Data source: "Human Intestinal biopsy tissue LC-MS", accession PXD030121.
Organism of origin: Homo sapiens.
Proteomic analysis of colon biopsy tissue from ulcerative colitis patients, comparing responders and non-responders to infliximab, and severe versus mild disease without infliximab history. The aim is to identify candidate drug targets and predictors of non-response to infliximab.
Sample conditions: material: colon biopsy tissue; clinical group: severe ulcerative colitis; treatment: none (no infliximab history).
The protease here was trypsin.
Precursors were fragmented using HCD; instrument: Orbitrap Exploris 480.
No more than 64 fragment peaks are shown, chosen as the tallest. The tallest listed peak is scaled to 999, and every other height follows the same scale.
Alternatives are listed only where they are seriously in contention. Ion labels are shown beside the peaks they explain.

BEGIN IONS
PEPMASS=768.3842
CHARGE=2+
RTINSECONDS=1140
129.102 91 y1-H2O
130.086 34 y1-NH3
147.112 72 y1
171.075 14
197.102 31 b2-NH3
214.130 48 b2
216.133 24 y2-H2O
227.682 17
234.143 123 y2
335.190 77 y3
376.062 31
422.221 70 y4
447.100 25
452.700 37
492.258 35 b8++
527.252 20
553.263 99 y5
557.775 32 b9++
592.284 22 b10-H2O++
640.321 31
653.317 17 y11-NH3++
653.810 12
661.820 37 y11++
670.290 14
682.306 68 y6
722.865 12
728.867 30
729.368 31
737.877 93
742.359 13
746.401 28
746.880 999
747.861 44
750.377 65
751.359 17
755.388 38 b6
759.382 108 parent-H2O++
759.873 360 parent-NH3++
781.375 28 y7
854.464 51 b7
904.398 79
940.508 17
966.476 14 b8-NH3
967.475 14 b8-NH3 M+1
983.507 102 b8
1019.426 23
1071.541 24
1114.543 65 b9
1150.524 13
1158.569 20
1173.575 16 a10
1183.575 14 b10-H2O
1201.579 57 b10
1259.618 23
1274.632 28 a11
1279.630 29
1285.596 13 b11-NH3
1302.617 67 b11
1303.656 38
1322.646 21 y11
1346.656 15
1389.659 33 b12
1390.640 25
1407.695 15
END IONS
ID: GRPC[Carbamidomethyl]K[Carbamyl]IVEMSTSK
How sure: high
Modifications: carbamidomethylation on C4 and carbamylation on K5; Matched intensity: 51%; Bonds covered: 8 of 12; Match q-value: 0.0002; Neutral mass: 1534.754 Da